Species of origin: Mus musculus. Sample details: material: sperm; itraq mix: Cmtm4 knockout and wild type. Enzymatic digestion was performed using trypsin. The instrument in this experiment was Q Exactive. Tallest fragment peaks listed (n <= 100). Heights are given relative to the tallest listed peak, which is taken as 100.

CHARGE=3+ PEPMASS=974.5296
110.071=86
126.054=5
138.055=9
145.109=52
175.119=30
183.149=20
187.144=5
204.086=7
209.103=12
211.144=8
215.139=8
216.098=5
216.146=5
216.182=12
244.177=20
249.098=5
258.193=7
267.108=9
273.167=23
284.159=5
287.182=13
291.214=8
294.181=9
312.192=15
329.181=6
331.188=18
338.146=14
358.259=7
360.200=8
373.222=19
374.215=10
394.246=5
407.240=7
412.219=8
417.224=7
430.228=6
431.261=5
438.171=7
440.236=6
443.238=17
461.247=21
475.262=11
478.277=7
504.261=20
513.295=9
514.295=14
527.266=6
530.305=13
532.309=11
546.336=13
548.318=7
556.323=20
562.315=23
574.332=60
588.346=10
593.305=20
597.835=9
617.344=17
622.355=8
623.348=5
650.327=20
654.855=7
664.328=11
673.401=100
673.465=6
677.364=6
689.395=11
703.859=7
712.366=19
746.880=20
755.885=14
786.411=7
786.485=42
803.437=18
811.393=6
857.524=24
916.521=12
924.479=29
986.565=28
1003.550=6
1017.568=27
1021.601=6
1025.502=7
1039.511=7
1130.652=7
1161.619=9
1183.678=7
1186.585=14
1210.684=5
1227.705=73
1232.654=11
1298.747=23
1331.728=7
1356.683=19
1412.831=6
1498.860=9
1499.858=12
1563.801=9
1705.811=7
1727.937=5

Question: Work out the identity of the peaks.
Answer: 175.119 y1+ +R; 374.215 y4+ +AAG; 475.262 y5+ +T; 588.346 y6+ +I; 689.395 y7+ +T; 803.437 y8+ +N; 916.521 y9+ +L; 1017.568 y10+ +T; 1130.652 y11+ +I; 1227.705 y12+ +P; 1298.747 y13+ +A; 1498.860 y15+ +SL; 1727.937 y17+ +ND; 273.167 b1+ +[iTRAQ4plex]-Q; 360.200 b2+ +S; 461.247 b3+ +T; 574.332 b4+ +L; 673.401 b5+ +V; 786.485 b6+ +I; 857.524 b7+ +A; 986.565 b8+ +E; 562.315 b9++ +H; 597.835 b10++ +A; 654.855 b11++ +N; 712.366 b12++ +D; 755.885 b13++ +S; 786.411 y8-NH3+; 1210.684 y12-NH3+; 443.238 b3-H2O+; 556.323 b4-H2O+; 703.859 b12-NH3++; 746.880 b13-H2O++; 546.336 a4+; 183.149 internal-PI-CO; 187.144 internal-TL-CO; 209.103 internal-HA; 211.144 internal-PI; 215.139 internal-TL; 216.098 internal-NT; 249.098 internal-EH-H2O; 267.108 internal-EH; 294.181 internal-PIT-H2O; 312.192 internal-PIT; 329.181 internal-TLN; 338.146 internal-AEH; 430.228 internal-TLNT; 438.171 internal-HAND; 110.071 imm(H); 145.109 intact tag; 1499.858 y15+ iso1

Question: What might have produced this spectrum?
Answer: [iTRAQ4plex]-QSTLVIAEHANDSLAPITLNTITAAGR
Probability: 0.99
Close rivals: none close

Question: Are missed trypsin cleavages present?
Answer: Missed sites: 0.

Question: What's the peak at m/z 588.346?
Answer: The peak at m/z 588.346 is assigned to y6+, which represents the last 6 residues (ITAAGR), charge 1+.

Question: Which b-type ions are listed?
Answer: b1, b2, b3, b4, b5, b6, b7, b8, b9, b10, b11, b12 and b13.